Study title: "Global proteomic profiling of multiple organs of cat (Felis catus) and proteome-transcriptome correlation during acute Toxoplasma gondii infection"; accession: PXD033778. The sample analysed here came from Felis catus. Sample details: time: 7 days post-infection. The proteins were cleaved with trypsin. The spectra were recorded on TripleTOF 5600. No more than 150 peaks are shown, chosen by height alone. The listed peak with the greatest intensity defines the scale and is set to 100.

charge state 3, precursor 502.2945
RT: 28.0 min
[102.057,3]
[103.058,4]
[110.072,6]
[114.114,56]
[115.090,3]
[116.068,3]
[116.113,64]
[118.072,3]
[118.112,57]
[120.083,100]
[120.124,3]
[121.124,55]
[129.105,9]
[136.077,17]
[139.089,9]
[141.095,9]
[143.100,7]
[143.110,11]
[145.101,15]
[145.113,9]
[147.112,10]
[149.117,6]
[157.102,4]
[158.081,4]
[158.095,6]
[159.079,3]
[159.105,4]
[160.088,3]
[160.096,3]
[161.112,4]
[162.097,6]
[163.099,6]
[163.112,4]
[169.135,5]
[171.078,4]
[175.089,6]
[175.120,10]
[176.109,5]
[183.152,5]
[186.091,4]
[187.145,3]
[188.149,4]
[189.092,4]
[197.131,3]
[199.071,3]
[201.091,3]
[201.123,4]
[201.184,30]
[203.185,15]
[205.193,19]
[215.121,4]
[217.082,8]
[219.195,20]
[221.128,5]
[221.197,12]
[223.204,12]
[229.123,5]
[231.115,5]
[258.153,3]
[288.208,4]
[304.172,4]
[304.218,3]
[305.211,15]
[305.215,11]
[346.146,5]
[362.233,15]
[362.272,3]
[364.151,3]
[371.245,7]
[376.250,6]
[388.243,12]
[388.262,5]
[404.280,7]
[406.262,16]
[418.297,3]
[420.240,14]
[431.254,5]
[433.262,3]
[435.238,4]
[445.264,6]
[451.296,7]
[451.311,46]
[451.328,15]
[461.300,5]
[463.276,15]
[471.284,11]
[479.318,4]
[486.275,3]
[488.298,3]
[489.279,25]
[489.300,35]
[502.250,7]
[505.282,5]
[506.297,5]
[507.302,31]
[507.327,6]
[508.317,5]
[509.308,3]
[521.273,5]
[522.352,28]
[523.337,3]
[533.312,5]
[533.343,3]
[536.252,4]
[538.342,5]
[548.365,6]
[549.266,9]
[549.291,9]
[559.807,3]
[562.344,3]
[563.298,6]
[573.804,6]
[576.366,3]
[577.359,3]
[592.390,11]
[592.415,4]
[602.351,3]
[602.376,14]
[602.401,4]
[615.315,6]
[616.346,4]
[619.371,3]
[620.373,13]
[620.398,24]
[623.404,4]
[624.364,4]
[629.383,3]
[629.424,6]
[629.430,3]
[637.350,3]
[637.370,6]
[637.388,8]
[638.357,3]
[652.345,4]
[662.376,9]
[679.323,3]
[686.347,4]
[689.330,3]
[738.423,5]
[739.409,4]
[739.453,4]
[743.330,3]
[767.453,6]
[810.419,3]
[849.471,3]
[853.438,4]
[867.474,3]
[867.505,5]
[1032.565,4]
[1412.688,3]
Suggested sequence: [iTRAQ8plex]-TTIFTDAK[iTRAQ8plex] (0.99)
Modifications: an iTRAQ 8-plex tag on the N-terminus and an iTRAQ 8-plex tag on K8
Monoisotopic mass: 1503.8758 Da
Matched intensity: 31%
Source protein: Elongin B (ELOB, A0ABI7WK18)
Location: 39-46
Taxon: Felis catus
Stretches of unproven order: none
Assignments: 114.114 -> tag reporter; 116.113 -> tag reporter; 118.112 -> tag reporter; 305.211 -> cleaved tag; 406.262 -> b1; 451.311 -> y1; 479.318 -> a2; 489.300 -> b2-H2O; 507.302 -> b2; 522.352 -> y2; 592.390 -> a3; 602.376 -> b3-H2O; 619.371 -> y3-H2O; 620.398 -> b3; 637.388 -> y3; 738.423 -> y4; 767.453 -> b4; 867.505 -> y5-H2O